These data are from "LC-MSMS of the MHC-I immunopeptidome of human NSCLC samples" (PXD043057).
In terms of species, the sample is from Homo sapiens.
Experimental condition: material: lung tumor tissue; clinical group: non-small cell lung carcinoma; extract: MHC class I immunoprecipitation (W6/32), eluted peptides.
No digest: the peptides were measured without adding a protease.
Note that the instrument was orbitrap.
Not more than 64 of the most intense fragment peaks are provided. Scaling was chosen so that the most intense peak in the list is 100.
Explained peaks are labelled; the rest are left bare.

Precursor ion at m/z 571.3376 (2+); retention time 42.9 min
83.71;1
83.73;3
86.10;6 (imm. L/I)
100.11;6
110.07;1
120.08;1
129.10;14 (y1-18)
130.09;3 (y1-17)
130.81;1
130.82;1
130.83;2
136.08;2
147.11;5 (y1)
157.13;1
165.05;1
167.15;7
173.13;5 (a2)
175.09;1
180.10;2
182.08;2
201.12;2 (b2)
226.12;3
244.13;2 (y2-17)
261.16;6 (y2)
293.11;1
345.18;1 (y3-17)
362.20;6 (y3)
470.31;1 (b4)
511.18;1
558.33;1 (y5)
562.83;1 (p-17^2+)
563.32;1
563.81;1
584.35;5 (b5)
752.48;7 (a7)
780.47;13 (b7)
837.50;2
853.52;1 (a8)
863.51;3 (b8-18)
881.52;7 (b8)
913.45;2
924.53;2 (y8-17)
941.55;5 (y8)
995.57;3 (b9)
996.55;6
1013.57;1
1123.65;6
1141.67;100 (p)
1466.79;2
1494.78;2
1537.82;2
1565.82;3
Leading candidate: SILRNPVTNK (confidence 0.99)
Mods: none
Formula: C49H88N16O15
Calculated mass: 1140.6615 Da
Precursor error: -0.8 ppm
Intensity explained: 75%
Backbone bonds with an ion: 6 of 9
Precursor neutral mass: 1140.661 Da
Order not shown by the fragments: S1-I2, L3-R4, P6-V7